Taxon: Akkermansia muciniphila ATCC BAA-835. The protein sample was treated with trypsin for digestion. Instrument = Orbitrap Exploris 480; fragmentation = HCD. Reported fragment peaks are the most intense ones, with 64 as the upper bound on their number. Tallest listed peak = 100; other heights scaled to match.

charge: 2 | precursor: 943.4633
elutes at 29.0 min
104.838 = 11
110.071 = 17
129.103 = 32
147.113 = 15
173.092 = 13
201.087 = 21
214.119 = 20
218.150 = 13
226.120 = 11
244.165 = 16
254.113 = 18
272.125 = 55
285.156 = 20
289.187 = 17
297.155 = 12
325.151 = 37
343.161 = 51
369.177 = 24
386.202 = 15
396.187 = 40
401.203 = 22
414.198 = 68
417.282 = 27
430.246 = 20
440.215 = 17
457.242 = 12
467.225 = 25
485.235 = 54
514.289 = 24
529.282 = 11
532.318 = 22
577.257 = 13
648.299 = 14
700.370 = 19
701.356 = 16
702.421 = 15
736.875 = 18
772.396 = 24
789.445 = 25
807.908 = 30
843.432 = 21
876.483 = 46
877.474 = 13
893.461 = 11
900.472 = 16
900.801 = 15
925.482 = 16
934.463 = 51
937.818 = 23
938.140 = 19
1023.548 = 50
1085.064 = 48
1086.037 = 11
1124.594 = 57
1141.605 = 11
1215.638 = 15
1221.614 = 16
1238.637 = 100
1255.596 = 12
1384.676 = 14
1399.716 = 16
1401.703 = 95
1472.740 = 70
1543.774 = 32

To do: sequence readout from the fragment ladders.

At charge 2+, a precursor m/z of 943.4633 gives a neutral mass of 1884.912 Da.

y ions, from the C-terminus, starting at water plus a proton (19.018):
y1 147.113: +128.095 = K
y2 218.150: +71.037 = A
y3 289.187: +71.037 = A
y4 417.282: +128.095 = K
y? 702.421: +285.139 = a gap consistent with E + R, or V + W
y? 789.445: +87.024 = S
y? 876.483: +87.038 = S
y? 1023.548: +147.065 = F
y? 1124.594: +101.046 = T
y? 1238.637: +114.043 = N
y? 1401.703: +163.066 = Y
y? 1472.740: +71.037 = A
y? 1543.774: +71.034 = A
From: last y ion; to: whole peptide (MH+); difference: 342.15 = an unresolved gap

b ions: N-terminus first, starting mass one proton (1.007):
b2 201.087: +200.080 = a gap consistent with A + E, or C + P
b3 272.125: +71.038 = A
b4 343.161: +71.036 = A
b5 414.198: +71.037 = A
b6 485.235: +71.037 = A
b7 648.299: +163.064 = Y

Together the steps give [gap 200.080]AAAAYNTFSS[gap 285.139]KAAK, with each open stretch written as its mass.

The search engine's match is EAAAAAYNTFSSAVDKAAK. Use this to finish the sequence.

The gap of 200.080 is EA, calculated 200.080.
The gap of 285.139 is AVD, calculated 285.132.
The whole peptide comes to 1884.922 Da, against 1884.912 measured.

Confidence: high, 90%
Annotated peaks: 129.103 [y1-H2O] | 147.113 [y1] | 173.092 [a2] | 201.087 [b2] | 214.119 [int. AAA] | 218.150 [y2] | 254.113 [b3-H2O] | 272.125 [b3] | 285.156 [int. AAAA] | 289.187 [y3] | 325.151 [b4-H2O] | 343.161 [b4] | 386.202 [a5] | 396.187 [b5-H2O] | 414.198 [b5] | 417.282 [y4] | 457.242 [a6] | 467.225 [b6-H2O] | 485.235 [b6] | 648.299 [b7] | 701.356 [y13²⁺] | 702.421 [y7] | 736.875 [y14²⁺] | 772.396 [y15²⁺] | 789.445 [y8] | 807.908 [y16²⁺] | 843.432 [y17²⁺] | 876.483 [y9] | 934.463 [precursor-H2O²⁺] | 1023.548 [y10] | 1124.594 [y11] | 1221.614 [y12-NH3] | 1238.637 [y12] | 1384.676 [y13-NH3] | 1401.703 [y13] | 1472.740 [y14] | 1543.774 [y15]